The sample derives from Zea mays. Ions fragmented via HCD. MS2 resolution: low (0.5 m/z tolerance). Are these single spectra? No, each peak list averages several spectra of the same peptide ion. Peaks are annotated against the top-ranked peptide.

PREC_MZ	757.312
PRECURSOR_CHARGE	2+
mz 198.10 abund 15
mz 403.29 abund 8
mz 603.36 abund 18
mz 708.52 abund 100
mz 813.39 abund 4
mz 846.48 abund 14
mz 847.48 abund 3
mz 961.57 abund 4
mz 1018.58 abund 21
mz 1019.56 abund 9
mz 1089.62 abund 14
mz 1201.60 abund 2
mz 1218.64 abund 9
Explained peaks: y3 +VER = 403.29 | y5 +AE = 603.36 | y7 +KD = 846.48 | y8 +D = 961.57 | y9 +G = 1018.58 | y10 +A = 1089.62 | y11 +E = 1218.64 | y11-NH3 = 1201.60 | b3-H3PO4 = 198.10 | b9-H3PO4 = 813.39 | parent-H3PO4++ = 708.52 | y7 M+1 = 847.48 | y9 M+1 = 1019.56
Top candidate: GAS[Phospho]EAGDKDAEVER
Confidence in the match: 0.99
Molecular formula: C56H93N18O29P; Calculated monoisotopic mass: 1512.6093 Da; Intensity explained: 100%; Residues the ladder does not order: G1-S3, K8-D9, A10-E11, V12-R14